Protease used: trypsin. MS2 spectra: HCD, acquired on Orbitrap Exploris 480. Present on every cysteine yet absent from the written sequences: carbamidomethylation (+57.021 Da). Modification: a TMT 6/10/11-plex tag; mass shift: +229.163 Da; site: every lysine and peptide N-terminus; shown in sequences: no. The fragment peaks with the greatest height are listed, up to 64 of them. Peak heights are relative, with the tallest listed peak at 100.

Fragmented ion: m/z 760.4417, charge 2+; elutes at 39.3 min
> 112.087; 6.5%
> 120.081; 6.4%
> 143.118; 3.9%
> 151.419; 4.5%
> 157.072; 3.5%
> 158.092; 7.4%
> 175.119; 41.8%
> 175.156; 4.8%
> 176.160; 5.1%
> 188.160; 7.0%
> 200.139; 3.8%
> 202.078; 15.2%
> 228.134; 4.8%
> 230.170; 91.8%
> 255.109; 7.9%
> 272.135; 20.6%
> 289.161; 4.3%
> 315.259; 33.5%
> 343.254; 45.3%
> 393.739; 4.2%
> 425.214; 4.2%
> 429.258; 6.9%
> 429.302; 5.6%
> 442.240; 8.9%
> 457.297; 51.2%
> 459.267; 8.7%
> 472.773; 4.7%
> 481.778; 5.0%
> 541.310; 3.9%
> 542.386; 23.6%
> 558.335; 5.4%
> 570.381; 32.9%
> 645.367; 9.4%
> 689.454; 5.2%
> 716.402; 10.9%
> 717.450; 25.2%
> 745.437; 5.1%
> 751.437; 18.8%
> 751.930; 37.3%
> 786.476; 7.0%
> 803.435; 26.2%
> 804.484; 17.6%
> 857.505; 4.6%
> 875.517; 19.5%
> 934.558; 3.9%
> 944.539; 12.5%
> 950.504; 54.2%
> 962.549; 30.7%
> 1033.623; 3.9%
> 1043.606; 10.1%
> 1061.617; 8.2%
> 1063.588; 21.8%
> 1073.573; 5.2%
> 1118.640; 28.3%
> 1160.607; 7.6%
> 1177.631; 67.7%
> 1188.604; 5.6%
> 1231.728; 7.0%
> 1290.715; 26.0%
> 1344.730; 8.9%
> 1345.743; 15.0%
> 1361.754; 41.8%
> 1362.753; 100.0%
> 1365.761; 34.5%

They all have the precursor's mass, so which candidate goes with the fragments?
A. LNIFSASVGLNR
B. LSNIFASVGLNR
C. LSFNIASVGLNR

A: LNIFSASVGLNR. Matched b and y fragment ions: 20 for A, 15 for B and 15 for C.

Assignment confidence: confident
Assigned peaks: 112.087 imm R-17, 120.081 imm F, 158.092 y(1)-17, 175.119 y(1), 200.139 NI-28 internal, 228.134 NI internal, 230.170 cleaved tag, 272.135 y(2)-17, 289.161 y(2), 315.259 a(1), 343.254 b(1), 429.302 a(2), 442.240 y(4)-17, 457.297 b(2), 459.267 y(4), 541.310 y(5)-17, 542.386 a(3), 558.335 y(5), 570.381 b(3), 645.367 y(6), 689.454 a(4), 716.402 y(7), 717.450 b(4), 751.437 precursor-18^2+, 751.930 precursor-17^2+, 786.476 b(5)-18, 803.435 y(8), 804.484 b(5), 857.505 b(6)-18, 875.517 b(6), 934.558 a(7), 944.539 b(7)-18, 950.504 y(9), 962.549 b(7), 1033.623 a(8), 1043.606 b(8)-18, 1061.617 b(8), 1063.588 y(10), 1118.640 b(9), 1160.607 y(11)-17, 1177.631 y(11), 1231.728 b(10)